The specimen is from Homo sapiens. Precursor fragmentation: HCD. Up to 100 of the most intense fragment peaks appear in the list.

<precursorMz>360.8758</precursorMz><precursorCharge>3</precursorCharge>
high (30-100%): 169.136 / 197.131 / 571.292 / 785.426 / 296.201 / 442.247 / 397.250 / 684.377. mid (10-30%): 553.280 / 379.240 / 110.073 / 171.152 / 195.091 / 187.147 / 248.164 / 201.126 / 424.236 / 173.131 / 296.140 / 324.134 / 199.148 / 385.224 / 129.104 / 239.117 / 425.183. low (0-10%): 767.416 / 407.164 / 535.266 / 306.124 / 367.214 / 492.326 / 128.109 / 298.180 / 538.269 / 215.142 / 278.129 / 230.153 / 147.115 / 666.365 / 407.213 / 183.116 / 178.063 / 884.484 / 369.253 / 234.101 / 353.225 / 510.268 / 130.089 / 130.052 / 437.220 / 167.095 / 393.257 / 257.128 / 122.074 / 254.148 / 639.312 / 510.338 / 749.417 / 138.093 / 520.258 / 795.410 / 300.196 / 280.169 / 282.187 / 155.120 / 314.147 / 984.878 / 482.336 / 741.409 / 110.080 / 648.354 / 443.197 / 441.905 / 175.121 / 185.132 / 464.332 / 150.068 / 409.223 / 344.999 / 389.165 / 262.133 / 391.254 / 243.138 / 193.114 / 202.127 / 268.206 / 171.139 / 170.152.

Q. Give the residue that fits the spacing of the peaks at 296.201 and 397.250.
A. The interval measures 101.049 and matches threonine (T), residue mass 101.048.

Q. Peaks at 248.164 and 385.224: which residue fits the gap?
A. Spacing 137.060 -> histidine (H), residue mass 137.059.

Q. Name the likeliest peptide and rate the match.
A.
  PVVTLEGHTK: near certain

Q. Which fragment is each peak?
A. 110.073 is immonium H, 129.104 is y(1)-H2O, 130.089 is y(1)-NH3, 147.115 is y(1), 167.095 is int. GH-CO, 169.136 is a(2), 171.152 is int. VV-CO, 173.131 is int. VT-CO, 183.116 is int. VT-H2O, 187.147 is int. TL-CO, 193.114 is y(3)²⁺, 195.091 is int. GH, 197.131 is b(2), 199.148 is int. VV, 201.126 is int. VT, 202.127 is int. VT iso1, 215.142 is int. TL, 230.153 is y(2)-H2O, 239.117 is int. HT, 243.138 is int. LE, 248.164 is y(2), 268.206 is a(3), 278.129 is int. GHT-H2O, 282.187 is int. VVT-H2O, 296.140 is int. GHT, 296.201 is b(3), 300.196 is int. VVT, 306.124 is int. EGH-H2O, 324.134 is int. EGH, 367.214 is y(3)-H2O, 369.253 is a(4), 379.240 is b(4)-H2O, 385.224 is y(3), 397.250 is b(4), 424.236 is y(4)-H2O, 425.183 is int. EGHT, 437.220 is int. LEGH, 442.247 is y(4), 492.326 is b(5)-H2O, 510.338 is b(5), 553.280 is y(5)-H2O, 571.292 is y(5), 666.365 is y(6)-H2O, 684.377 is y(6), 767.416 is y(7)-H2O, 785.426 is y(7)

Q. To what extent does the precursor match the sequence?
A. Using the theoretical m/z of 360.8731, one obtains an error of +7.4 ppm.

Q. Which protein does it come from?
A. Coronin-1A (CORO1A, P31146), residues 123 to 132.